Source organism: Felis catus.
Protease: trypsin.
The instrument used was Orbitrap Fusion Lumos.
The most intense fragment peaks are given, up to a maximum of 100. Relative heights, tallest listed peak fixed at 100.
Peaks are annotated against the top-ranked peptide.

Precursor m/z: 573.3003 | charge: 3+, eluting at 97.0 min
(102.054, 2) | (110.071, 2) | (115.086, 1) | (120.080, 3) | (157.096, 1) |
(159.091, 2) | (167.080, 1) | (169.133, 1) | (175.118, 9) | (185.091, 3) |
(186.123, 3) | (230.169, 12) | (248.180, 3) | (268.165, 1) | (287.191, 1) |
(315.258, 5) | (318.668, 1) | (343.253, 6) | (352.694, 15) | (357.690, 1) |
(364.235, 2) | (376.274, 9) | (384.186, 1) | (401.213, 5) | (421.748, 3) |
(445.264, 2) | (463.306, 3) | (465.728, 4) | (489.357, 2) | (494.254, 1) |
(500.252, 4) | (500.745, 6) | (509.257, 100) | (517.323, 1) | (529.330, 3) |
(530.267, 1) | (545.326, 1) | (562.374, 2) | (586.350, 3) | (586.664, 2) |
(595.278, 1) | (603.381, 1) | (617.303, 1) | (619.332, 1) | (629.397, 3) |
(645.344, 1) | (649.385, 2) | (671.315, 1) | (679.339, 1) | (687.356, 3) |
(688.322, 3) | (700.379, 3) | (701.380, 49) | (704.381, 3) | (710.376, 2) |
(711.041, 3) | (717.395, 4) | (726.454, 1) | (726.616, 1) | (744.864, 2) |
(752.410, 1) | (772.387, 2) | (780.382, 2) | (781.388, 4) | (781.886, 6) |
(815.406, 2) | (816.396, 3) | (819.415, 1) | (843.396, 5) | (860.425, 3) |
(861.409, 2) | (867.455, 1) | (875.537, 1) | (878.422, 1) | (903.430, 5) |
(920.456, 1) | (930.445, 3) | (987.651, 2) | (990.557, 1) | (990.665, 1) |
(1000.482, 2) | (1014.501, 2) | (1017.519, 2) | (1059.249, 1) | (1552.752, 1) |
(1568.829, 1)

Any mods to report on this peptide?
Yes: a TMT 6/10/11-plex tag on the N-terminus.

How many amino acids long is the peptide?
A total of 12 residues.

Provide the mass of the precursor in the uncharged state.
Subtract 1.00728 from the m/z and multiply the result by 3: 1716.879 Da.

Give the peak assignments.
175.118  y1 +R
401.213  y3 +PE
704.381  y5 +FR
352.694  y5++
920.456  y7 +SE
509.257  y8++ +P
595.278  y10++ +GD
688.322  y11++ +W
343.253  b1 +(tmt)-L
529.330  b2 +W
586.350  b3 +G
701.380  b4 +D
1014.501  b7 +PSE
772.387  b11++
384.186  y3-NH3
687.356  y5-NH3
815.406  y6-H2O
816.396  y6-NH3
903.430  y7-NH3
1000.482  y8-NH3
500.252  y8-H2O++
500.745  y8-NH3++
867.455  b6-H2O
315.258  a1
157.096  internal PS-CO
167.080  internal PS-H2O
185.091  internal PS
530.267  internal EFRP
617.303  internal PSEFR
102.054  E immonium
120.080  F immonium
159.091  W immonium
230.169  tag ion

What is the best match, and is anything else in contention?
(tmt)-LWGDPSEFRPER
Confidence in the match: 99%
Alternative assignments: none

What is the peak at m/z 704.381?
m/z 704.381 is y5: the last 5 residues (FRPER), charge 1+.

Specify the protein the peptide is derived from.
Cytochrome P450 1A1 (CYP1A1, Q5KQT7), residues 425 to 436.

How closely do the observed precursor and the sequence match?
The expected m/z is 573.3002, making the error +0.2 ppm.

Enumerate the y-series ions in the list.
y1, y3, y5, y7, y8, y10 and y11.